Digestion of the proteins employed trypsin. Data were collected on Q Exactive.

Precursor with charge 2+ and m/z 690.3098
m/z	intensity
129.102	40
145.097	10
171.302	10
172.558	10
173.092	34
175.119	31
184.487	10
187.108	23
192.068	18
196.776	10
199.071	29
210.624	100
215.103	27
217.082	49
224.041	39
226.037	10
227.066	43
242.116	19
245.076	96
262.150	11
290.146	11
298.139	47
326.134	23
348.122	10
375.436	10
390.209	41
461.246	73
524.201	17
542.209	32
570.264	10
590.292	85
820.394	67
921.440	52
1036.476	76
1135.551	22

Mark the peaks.
y1 +R = 175.119; y2 +S = 262.150; y4 +GA = 390.209; y5 +A = 461.246; y6 +E = 590.292; y8 +MV = 820.394; y9 +T = 921.440; y10 +D = 1036.476; y11 +V = 1135.551; b2 +ED = 245.076; b2-18 = 227.066; b3-18 = 326.134; b5-18 = 542.209; a2 = 217.082; DV-28 internal = 187.108; DV internal = 215.103; DTM internal = 348.122

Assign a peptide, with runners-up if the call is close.
EDVDTMVEAGASR - firm, 99%

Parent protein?
Deoxyribose-phosphate aldolase (deoC, P39121), residues 190 to 202.